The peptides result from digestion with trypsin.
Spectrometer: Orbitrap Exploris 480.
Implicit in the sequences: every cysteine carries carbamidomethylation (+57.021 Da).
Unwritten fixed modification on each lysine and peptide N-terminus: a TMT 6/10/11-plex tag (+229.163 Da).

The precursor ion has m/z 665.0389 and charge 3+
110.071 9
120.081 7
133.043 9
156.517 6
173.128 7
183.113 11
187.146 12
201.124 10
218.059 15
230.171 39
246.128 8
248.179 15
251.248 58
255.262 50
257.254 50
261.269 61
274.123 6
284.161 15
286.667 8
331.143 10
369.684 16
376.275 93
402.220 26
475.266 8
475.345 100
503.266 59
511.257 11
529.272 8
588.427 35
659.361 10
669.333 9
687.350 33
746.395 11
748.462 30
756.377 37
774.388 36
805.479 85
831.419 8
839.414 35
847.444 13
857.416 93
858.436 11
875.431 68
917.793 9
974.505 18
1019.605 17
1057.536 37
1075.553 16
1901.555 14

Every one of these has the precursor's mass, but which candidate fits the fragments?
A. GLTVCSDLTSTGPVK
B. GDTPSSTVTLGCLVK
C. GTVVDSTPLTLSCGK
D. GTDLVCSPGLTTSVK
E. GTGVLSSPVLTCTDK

Candidate B, GDTPSSTVTLGCLVK.

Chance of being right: 99%
Fragment ions: 133.043: C(cam) immonium; 173.128: internal TV-CO; 183.113: internal TV-H2O; 201.124: internal TV; 218.059: internal GC; 230.171: tag ion; 246.128: internal CL-CO; 274.123: internal CL; 331.143: internal LGC; 376.275: y1; 402.220: b2; 475.266: a3; 475.345: y2; 503.266: b3; 588.427: y3; 659.361: p-NH3^3+; 669.333: b5-H2O; 687.350: b5; 748.462: y4; 756.377: b6-H2O; 774.388: b6; 805.479: y5; 857.416: b7-H2O; 875.431: b7; 974.505: b8; 1019.605: y7; 1057.536: b9-H2O; 1075.553: b9